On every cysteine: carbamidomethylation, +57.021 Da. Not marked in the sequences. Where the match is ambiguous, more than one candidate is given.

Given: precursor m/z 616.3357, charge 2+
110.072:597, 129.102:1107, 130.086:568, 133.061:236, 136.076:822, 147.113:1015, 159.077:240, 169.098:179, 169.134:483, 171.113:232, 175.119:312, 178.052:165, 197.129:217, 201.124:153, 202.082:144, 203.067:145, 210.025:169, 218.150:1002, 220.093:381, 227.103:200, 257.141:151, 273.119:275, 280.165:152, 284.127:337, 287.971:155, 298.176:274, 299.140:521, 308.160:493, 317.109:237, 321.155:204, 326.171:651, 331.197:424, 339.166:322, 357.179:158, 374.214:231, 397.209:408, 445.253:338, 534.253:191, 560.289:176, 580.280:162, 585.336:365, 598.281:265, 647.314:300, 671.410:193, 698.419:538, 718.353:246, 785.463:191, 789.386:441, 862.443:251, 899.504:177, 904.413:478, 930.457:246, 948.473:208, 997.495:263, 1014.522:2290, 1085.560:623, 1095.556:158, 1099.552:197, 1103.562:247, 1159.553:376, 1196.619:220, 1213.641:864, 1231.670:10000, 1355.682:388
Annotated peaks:
mz,ion
129.102,y1-H2O
130.086,y1-NH3
147.113,y1
201.124,y2-NH3
218.150,y2
317.109,internal-SND
534.253,y5
585.336,b5
698.419,b6
899.504,b8
997.495,b9-NH3
1014.522,b9
1085.560,b10
1231.670,precursor
Ranked matches:
1. RVEVTISNDAK 99%
Mods: none; Chemical formula: C51H90N16O19; Share of listed intensity explained: 55%; Backbone bonds with an ion: 5 of 10; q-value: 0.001

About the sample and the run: The peptides result from digestion with trypsin. Fragment m/z values are singly charged equivalents where a charge could be assigned, and as recorded otherwise.